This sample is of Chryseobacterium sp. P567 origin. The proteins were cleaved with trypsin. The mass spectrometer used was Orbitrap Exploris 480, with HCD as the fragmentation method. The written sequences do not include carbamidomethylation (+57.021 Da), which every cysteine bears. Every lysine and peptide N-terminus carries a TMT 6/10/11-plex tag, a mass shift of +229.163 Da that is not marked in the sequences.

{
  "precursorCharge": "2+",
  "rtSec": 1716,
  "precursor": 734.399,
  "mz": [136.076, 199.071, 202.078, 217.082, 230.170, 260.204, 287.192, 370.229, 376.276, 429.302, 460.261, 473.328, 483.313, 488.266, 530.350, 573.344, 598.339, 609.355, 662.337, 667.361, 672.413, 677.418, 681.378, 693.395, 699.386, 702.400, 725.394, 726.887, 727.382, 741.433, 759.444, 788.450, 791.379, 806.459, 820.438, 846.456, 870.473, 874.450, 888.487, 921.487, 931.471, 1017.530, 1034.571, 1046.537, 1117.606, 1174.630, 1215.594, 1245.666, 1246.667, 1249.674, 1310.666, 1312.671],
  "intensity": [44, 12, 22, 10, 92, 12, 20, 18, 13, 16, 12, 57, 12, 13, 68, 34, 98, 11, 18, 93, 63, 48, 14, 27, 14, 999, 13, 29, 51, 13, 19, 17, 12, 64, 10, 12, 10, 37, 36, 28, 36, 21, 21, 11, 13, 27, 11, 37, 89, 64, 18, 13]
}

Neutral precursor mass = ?
1466.783 Da, calculated as (m/z − 1.00728) × 2.

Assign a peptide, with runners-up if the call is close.
GM[+15.9949]LDEFGPK
Probability: 99%

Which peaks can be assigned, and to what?
y(1)	376.276
y(2)	473.328
y(3)	530.350
y(4)	677.418
y(5)	806.459
y(6)	921.487
y(7)	1034.571
b(1)	287.192
b(4)	662.337
b(5)	791.379
y(5)-H2O	788.450
y(8)-CH4SO	1117.606
b(2)-CH4SO	370.229
b(3)-CH4SO	483.313
b(4)-CH4SO	598.339
b(5)-CH4SO	727.382
b(6)-CH4SO	874.450
b(7)-CH4SO	931.471
prec-CH4SO^2+	702.400
prec-H2O^2+	725.394
intact tag	230.170

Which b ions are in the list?
b1, b4 and b5.